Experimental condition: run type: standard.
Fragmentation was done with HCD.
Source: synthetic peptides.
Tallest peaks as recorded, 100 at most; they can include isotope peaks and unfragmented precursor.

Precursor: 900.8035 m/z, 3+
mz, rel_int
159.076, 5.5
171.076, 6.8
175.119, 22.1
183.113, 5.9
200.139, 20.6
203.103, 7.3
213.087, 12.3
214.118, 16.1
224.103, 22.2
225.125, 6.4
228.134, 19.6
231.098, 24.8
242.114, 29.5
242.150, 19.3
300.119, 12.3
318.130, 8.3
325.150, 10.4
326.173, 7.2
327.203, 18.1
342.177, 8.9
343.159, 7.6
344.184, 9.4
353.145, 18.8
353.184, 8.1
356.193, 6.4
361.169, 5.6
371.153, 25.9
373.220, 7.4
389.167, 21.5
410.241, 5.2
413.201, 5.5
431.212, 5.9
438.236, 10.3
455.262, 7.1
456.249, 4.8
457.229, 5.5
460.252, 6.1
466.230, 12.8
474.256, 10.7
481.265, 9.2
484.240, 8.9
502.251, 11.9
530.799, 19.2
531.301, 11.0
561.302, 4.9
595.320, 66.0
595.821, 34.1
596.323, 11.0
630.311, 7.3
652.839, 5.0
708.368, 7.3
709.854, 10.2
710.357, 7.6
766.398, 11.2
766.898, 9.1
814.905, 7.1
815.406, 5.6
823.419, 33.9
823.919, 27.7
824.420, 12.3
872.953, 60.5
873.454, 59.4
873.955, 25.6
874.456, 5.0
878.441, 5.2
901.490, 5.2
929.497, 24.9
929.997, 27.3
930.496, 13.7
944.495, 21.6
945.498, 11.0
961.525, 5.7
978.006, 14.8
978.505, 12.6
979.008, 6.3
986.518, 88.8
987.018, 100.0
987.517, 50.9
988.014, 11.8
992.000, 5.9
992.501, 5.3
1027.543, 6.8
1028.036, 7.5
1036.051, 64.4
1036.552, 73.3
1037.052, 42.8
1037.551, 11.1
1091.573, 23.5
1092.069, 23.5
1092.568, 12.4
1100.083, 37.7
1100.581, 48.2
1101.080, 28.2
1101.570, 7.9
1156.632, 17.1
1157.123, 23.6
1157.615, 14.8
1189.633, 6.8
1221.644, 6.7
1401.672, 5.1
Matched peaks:
| m/z | ion |
|---|---|
| 175.12 | y1 +R |
| 373.22 | y3 +PT |
| 460.25 | y4 +S |
| 561.30 | y5 +T |
| 708.37 | y6 +F |
| 961.53 | y8 +PR |
| 481.27 | y8++ |
| 530.80 | y9++ +V |
| 1189.63 | y10 +E |
| 595.32 | y10++ |
| 652.84 | y11++ +D |
| 709.85 | y12++ +N |
| 766.40 | y13++ +L |
| 823.42 | y14++ +N |
| 872.95 | y15++ +V |
| 929.50 | y16++ +I |
| 986.52 | y17++ +N |
| 1036.05 | y18++ +V |
| 1100.08 | y19++ +Q |
| 1156.63 | y20++ +L |
| 159.08 | b2 +AS |
| 389.17 | b4 +TE |
| 502.25 | b5 +L |
| 630.31 | b6 +Q |
| 356.19 | y3-NH3 |
| 944.50 | y8-NH3 |
| 1401.67 | y12-NH3 |
| 814.91 | y14-NH3++ |
| 978.01 | y17-NH3++ |
| 1027.54 | y18-NH3++ |
| 1091.57 | y19-NH3++ |
| 242.11 | b3-H2O |
| 371.15 | b4-H2O |
| 484.24 | b5-H2O |
| 361.17 | a4 |
| 474.26 | a5 |
| 200.14 | int QV-CO |
| 203.10 | int TE-CO |
| 213.09 | int TE-H2O |
| 214.12 | int VN |
| 228.13 | int QV |
| 231.10 | int TE |
| 242.15 | int LQ |
| 300.12 | int STE-H2O |
| 318.13 | int STE |
| 326.17 | int EVP |
| 327.20 | int VNI |
| 342.18 | int QVN |
| 343.16 | int LND |
| 344.18 | int TEL |
| 431.21 | int STEL |
| 455.26 | int LQVN |
| 531.30 | y9++ 13C |
| 595.82 | y10++ 13C |
| 596.32 | y10++ 13C2 |
| 710.36 | y12++ 13C |
| 766.90 | y13++ 13C |
| 815.41 | y14-NH3++ 13C |
| 823.92 | y14++ 13C |
| 824.42 | y14++ 13C2 |
| 873.45 | y15++ 13C |
| 873.96 | y15++ 13C2 |
| 874.46 | y15++ 13C3 |
| 930.00 | y16++ 13C |
| 930.50 | y16++ 13C2 |
| 945.50 | y8-NH3 13C |
| 978.51 | y17-NH3++ 13C |
| 979.01 | y17-NH3++ 13C2 |
| 987.02 | y17++ 13C |
| 987.52 | y17++ 13C2 |
| 988.01 | y17++ 13C3 |
| 1028.04 | y18-NH3++ 13C |
| 1036.55 | y18++ 13C |
| 1037.05 | y18++ 13C2 |
| 1037.55 | y18++ 13C3 |
| 1092.07 | y19-NH3++ 13C |
| 1092.57 | y19-NH3++ 13C2 |
| 1100.58 | y19++ 13C |
| 1101.08 | y19++ 13C2 |
ID: ASTELQVNIVNLNDEVPRFTSPTR (prob. 0.99)
Modified residues: none; Molecular formula: C116H190N34O40; Calculated mass: 2699.3879 Da; Mass error: +0.3 ppm; Precursor neutral mass: 2699.389 Da; Order not fixed by the main ion series: A1-S2, T3-E4, P17-R18, P22-T23